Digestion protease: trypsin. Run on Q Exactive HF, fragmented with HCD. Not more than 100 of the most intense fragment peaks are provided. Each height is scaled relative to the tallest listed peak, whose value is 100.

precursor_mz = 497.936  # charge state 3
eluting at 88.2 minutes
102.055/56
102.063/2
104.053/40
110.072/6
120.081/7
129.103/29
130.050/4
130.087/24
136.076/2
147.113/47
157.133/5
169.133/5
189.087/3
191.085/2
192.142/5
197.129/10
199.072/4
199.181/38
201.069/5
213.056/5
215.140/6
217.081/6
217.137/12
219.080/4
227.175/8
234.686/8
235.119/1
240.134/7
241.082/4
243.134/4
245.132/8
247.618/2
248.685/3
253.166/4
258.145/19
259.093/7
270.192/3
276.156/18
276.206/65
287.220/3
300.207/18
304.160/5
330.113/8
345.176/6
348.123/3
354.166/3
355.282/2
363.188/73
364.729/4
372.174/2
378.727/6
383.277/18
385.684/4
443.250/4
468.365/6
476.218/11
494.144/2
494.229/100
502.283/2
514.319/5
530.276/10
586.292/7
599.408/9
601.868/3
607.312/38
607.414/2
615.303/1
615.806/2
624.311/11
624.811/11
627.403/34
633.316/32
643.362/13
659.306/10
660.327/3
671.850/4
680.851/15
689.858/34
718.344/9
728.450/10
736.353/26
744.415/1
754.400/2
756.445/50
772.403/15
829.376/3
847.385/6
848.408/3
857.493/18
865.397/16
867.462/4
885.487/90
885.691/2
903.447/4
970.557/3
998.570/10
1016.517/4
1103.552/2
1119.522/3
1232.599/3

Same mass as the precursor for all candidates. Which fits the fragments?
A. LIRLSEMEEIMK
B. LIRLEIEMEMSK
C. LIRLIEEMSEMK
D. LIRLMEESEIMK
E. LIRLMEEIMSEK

Choice E (LIRLMEEIMSEK).

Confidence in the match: almost certain, 99%
Peaks accounted for: 102.055 E immonium | 104.053 M immonium | 129.103 y1-H2O | 130.087 y1-NH3 | 147.113 y1 | 189.087 int(SE-CO) | 191.085 int(MS-CO) | 192.142 b3^2+ | 199.072 int(SE-H2O) | 199.181 a2 | 201.069 int(MS-H2O) | 215.140 int(EI-CO) | 217.081 int(SE) | 217.137 int(LM-CO) | 219.080 int(MS) | 227.175 b2 | 241.082 int(EE-H2O) | 243.134 int(EI) | 245.132 int(LM) | 247.618 y4^2+ | 248.685 b4^2+ | 258.145 y2-H2O | 259.093 int(EE) | 270.192 int(IR) | 276.156 y2 | 304.160 y5^2+ | 330.113 int(MSE-H2O) | 345.176 y3-H2O | 348.123 int(MSE) | 354.166 int(EEI-H2O) | 355.282 a3 | 363.188 y3 | 372.174 int(EEI) | 378.727 b6^2+ | 383.277 b3 | 443.250 b7^2+ | 476.218 y4-H2O | 494.229 y4 | 514.319 int(IRLM) | 530.276 int(RLME) | 599.408 a5 | 607.312 y5 | 624.311 y10-H2O^2+ | 624.811 y10-H2O^2+ isotope | 627.403 b5 | 633.316 y10^2+ | 680.851 y11-H2O^2+ | 689.858 y11^2+ | 718.344 y6-H2O | 728.450 a6 | 736.353 y6 | 756.445 b6 | 847.385 y7-H2O | 857.493 a7 | 865.397 y7 | 885.487 b7 | 998.570 b8